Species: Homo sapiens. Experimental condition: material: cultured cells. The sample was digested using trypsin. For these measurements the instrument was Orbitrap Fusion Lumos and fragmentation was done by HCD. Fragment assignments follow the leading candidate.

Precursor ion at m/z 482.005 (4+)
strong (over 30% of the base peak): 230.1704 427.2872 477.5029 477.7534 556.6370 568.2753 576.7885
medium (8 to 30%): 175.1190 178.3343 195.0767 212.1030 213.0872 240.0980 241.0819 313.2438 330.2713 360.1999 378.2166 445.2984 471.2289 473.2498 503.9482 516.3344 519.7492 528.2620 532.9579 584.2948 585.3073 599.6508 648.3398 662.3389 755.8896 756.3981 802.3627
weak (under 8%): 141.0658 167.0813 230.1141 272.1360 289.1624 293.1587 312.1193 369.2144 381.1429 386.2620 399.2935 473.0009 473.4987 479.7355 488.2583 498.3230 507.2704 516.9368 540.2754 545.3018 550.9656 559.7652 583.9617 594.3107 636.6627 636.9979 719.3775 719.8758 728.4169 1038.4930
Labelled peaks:
y10++	576.7885
whole tag	230.1704
prec-NH3++++	477.7534
prec-H2O++++	477.5029
y13+++	556.6370
internal-SK[+229.1629]-H2O	427.2872
y3	360.1999
y12+++	532.9579
y1	175.1190
y9++	528.2620
y14+++	599.6508
y5	585.3073
b2-NH3	241.0819
b5-H2O++	378.2166
b2-H2O	240.0980
y9-NH3++	519.7492
b10-NH3++	662.3389
y4-NH3	471.2289
y7	802.3627
y11+++	503.9482
b14+++	584.2948
internal-ASK[+229.1629]	516.3344
internal-SK[+229.1629]	445.2984
a2	230.1141
b3-NH3	312.1193
y4	488.2583
y2-NH3	272.1360
b11++ iso1	719.8758
y5++	293.1587
b11++	719.3775
y9-NH3	1038.4930
y8++	479.7355
y2	289.1624
internal-ASK[+229.1629]-H2O	498.3230
Ranking: {"QEASK[+229.1629]PPRGC[+57.0215]PQANR": "99%"}
Formula: C76[13C]4H134N27[15N]O25S
Share of listed intensity explained: 72%
Protein: Mitotic interactor and substrate of PLK1 (MISP, Q8IVT2)
Taxon: Homo sapiens
Observed mass: 1923.991 Da